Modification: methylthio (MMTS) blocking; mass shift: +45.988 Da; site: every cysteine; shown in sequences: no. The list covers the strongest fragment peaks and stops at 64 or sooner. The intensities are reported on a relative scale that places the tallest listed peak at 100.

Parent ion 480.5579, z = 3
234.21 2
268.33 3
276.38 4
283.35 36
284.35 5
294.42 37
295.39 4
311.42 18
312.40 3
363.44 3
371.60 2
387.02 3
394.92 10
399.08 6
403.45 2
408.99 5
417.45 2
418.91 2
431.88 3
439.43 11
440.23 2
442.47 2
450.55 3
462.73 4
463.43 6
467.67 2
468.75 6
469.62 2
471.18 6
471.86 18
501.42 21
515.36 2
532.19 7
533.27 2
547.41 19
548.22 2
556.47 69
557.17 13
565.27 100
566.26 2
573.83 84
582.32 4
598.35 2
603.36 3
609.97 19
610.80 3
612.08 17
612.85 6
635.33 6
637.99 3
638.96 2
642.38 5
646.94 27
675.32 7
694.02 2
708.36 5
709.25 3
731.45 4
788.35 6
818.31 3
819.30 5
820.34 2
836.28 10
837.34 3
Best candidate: FYQTQHPEDFK - 99%
Modified residues: none
Formula: C67H90N16O20
Theoretical neutral mass: 1438.6517 Da
Intensity explained: 45%
Bonds covered: 5 of 10
Neutral mass: 1438.652 Da
Matched peaks: 294.42 = y_2 | 387.02 = y_6(2+) | 501.42 = y_8(2+) | 646.94 = y_10(2+) | 311.42 = b_2 | 439.43 = b_3 | 573.83 = b_9(2+) | 556.47 = y_9-H2O(2+) | 283.35 = a_2 | 440.23 = b_3+i

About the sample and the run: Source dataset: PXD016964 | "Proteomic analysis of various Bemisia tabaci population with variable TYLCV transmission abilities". The biological material was derived from Bemisia tabaci. Conditions of this sample: material: whole adult insects; medium: cotton seedlings. The protease used was trypsin. The peptides were measured on LTQ Orbitrap Velos. Fragments were measured at unit resolution, so match them within 0.5 m/z.